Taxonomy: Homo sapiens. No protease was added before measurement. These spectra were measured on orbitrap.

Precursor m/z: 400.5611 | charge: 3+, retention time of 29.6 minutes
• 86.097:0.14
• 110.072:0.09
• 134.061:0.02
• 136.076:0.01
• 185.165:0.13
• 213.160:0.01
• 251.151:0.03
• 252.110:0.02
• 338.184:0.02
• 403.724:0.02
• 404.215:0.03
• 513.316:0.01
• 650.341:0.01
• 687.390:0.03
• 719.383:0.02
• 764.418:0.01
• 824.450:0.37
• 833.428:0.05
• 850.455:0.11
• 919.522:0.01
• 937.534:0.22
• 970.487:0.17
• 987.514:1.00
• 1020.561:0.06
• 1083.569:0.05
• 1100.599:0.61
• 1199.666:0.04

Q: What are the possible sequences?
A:
1) VLHNLRERY | high, 99%

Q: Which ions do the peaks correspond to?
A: 338.184 [y2]; 850.455 [y6]; 987.514 [y7]; 1100.599 [y8]; 213.160 [b2]; 719.383 [y5-NH3]; 833.428 [y6-NH3]; 970.487 [y7-NH3]; 1083.569 [y8-NH3]; 185.165 [a2]; 1199.666 [parent]; 251.151 [int(LH)]; 252.110 [int(HN)]; 86.097 [imm. L/I]; 110.072 [imm. H]; 136.076 [imm. Y]

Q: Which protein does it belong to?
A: Myosin-11 (MYH11, P35749), residues 101 to 109 (other genes whose proteins hold it: 1).

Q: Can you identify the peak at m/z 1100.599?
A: mz=1100.599; ion=y8; description=the last 8 residues (LHNLRERY), charge 1+